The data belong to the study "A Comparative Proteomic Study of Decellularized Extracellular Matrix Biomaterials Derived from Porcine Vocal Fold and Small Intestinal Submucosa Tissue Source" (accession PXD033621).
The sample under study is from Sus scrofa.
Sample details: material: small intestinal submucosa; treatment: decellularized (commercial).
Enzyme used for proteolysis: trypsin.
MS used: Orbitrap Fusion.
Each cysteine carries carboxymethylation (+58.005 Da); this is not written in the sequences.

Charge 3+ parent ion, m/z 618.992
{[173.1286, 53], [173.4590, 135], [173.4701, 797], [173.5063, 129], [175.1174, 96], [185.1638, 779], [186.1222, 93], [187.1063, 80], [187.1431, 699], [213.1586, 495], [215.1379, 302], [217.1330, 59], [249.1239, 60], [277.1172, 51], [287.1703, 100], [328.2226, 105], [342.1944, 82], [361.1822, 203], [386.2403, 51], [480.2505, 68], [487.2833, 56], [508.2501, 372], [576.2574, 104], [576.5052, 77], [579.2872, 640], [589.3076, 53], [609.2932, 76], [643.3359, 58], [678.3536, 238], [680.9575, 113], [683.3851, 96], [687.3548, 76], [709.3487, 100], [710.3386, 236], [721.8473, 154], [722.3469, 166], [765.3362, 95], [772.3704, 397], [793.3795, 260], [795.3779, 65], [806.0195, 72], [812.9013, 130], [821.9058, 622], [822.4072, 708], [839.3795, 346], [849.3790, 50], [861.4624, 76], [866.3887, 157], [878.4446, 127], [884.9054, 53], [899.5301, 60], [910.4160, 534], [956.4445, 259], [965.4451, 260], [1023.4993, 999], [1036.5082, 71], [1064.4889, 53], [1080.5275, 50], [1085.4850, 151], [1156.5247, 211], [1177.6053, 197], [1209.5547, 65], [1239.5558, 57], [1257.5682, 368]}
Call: VLVTGKTAEYDVAFGER, near certain
PTMs: none
Formula: C83H131N21O27
Monoisotopic mass: 1853.9523 Da
Backbone bonds with an ion: 14 of 16
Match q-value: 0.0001
Measured neutral mass: 1853.954 Da
Order taken from the database: G5-K6, G15-E16
Peak identities: 175.12 -> y1 | 185.16 -> a2 | 186.12 -> internal GK | 213.16 -> b2 | 287.17 -> internal TGK | 361.18 -> y3 | 386.24 -> internal VTGK | 508.25 -> y4 | 579.29 -> y5 | 589.31 -> b11++ | 678.35 -> y6 | 721.85 -> y13++ | 722.35 -> y13++ 13C | 772.37 -> y14++ | 793.38 -> y7 | 812.90 -> y15-H2O++ | 821.91 -> y15++ | 822.41 -> y15++ 13C | 878.44 -> y16++ | 956.44 -> y8 | 1085.49 -> y9 | 1156.52 -> y10 | 1177.61 -> b11 | 1239.56 -> y11-H2O | 1257.57 -> y11